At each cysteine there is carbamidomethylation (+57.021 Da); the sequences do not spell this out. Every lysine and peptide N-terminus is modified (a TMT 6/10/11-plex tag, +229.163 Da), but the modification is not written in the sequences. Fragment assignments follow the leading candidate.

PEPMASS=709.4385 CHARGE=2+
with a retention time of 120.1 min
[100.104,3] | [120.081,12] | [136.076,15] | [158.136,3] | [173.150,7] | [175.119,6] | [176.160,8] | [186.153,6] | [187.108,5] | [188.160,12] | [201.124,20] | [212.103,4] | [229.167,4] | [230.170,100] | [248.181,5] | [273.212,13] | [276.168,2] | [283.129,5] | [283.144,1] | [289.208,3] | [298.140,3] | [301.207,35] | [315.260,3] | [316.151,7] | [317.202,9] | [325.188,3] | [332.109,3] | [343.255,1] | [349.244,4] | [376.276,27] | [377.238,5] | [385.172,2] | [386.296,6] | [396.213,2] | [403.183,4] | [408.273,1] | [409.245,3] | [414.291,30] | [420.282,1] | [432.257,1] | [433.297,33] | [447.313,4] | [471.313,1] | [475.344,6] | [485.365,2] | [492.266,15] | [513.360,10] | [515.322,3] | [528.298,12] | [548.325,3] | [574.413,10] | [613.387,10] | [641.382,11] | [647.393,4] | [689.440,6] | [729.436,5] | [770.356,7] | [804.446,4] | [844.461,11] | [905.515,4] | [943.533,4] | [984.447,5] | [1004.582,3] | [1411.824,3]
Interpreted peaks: 230.17 whole tag, 273.21 a1+, 298.14 internal VTD-H2O, 301.21 b1+, 316.15 internal VTD, 332.11 internal TDD, 376.28 y1+, 386.30 a2+, 414.29 b2+, 475.34 y2+, 485.37 a3+, 513.36 b3+, 574.41 y3+, 689.44 y4+, 729.44 b5+, 844.46 b6+, 905.52 y6+, 943.53 b7+, 1004.58 y7+
Hits:
- ALVTDDVVK [high, 99%]
Modified residues: only the fixed ones
Molecular formula: C58[13C]8H114N12[15N]2O19
Matched intensity: 51%
Bond coverage: 7 of 8
Order taken from the database: T4-D5

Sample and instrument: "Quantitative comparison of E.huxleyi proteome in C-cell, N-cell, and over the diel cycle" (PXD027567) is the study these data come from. Sample organism: Emiliania huxleyi. The digest was prepared with trypsin. Instrument = Q Exactive HF; fragmentation = HCD.